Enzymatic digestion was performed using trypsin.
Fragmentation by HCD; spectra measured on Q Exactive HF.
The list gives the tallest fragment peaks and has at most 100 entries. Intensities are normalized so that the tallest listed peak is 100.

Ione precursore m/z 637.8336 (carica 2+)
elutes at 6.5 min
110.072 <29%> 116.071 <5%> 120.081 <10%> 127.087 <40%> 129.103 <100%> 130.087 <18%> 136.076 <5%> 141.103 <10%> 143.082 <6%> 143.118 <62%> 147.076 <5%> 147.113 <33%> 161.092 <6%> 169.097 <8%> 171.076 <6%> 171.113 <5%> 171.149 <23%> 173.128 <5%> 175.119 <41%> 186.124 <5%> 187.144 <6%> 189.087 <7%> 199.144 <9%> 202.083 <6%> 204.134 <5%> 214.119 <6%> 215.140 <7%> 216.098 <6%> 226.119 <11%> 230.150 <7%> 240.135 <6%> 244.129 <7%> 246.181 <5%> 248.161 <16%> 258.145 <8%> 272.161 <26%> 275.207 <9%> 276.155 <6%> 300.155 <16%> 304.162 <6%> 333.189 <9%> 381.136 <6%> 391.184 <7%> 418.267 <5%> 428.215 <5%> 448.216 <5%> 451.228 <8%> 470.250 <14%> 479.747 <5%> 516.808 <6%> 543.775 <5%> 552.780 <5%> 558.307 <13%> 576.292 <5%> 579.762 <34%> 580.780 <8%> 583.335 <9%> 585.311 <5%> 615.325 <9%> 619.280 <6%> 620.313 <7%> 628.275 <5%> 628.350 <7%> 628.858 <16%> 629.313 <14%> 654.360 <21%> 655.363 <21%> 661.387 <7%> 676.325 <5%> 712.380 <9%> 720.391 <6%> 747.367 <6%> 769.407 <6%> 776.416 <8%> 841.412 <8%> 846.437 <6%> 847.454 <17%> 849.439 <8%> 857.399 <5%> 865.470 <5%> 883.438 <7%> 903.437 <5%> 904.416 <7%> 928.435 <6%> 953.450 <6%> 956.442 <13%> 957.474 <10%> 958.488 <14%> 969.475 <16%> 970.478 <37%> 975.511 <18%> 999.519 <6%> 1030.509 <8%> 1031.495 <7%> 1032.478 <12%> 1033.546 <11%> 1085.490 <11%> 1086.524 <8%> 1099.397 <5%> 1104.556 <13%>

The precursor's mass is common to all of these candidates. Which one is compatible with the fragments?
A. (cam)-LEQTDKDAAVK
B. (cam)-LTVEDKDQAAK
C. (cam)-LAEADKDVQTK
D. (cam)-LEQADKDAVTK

Option: D; peptide: (cam)-LEQADKDAVTK. Count of matched b and y ions: 9 for A, 5 for B, 5 for C and 14 for D.

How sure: 85%
What each peak is: 129.103: y1-H2O, 130.087: y1-NH3, 143.118: a1, 147.113: y1, 171.113: b1, 230.150: y2-H2O, 248.161: y2, 258.145: y5-H2O++, 272.161: a2, 300.155: b2, 418.267: y4, 428.215: b3, 479.747: y9-NH3++, 543.775: y10-H2O++, 552.780: y10++, 661.387: y6, 776.416: y7, 847.454: y8, 857.399: b7, 928.435: b8, 958.488: y9-NH3, 975.511: y9, 1104.556: y10